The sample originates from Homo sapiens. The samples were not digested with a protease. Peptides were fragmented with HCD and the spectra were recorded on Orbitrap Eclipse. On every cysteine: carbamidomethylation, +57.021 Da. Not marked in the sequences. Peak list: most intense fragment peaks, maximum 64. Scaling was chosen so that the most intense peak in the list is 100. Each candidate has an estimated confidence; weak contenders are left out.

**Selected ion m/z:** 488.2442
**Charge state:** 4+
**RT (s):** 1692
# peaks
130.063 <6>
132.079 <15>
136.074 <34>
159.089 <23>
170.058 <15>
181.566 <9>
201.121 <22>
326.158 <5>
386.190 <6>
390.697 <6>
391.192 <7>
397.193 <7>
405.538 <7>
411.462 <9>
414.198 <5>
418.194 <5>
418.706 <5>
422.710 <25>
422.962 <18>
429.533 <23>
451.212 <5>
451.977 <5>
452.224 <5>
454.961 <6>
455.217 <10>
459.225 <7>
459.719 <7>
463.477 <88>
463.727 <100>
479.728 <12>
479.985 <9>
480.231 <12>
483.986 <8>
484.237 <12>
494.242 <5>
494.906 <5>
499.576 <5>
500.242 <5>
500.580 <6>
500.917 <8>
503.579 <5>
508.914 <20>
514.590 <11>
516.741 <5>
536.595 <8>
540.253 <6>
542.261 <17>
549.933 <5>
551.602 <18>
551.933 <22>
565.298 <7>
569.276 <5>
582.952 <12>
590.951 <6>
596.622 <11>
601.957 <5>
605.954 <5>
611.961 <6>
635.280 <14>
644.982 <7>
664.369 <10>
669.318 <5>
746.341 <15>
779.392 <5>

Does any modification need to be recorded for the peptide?
Modifications to report: none.

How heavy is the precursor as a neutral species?
Mass (neutral) 1948.948 Da, computed as (m/z − 1.00728) × 4.

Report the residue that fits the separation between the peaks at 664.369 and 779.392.
Difference 115.023, in line with aspartate (D) (residue mass 115.027).

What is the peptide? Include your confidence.
1. WRNRCQNRDVRQYV 0.99

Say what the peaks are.
- 136.074: immonium Y
- 159.089: immonium W
- 326.158: b2-NH3
- 391.192: b8^3+
- 429.533: b9^3+
- 451.212: b6^2+
- 483.986: prec-NH3^4+
- 484.237: prec-NH3^4+ iso1
- 514.590: b11^3+
- 536.595: y12^3+
- 565.298: y4
- 635.280: b9-NH3^2+
- 664.369: y5
- 669.318: y10^2+
- 779.392: y6

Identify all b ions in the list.
b6, b8, b9 and b11.

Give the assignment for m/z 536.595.
m/z 536.595 is y12^3+: the last 12 residues (NRCQNRDVRQYV), charge 3+.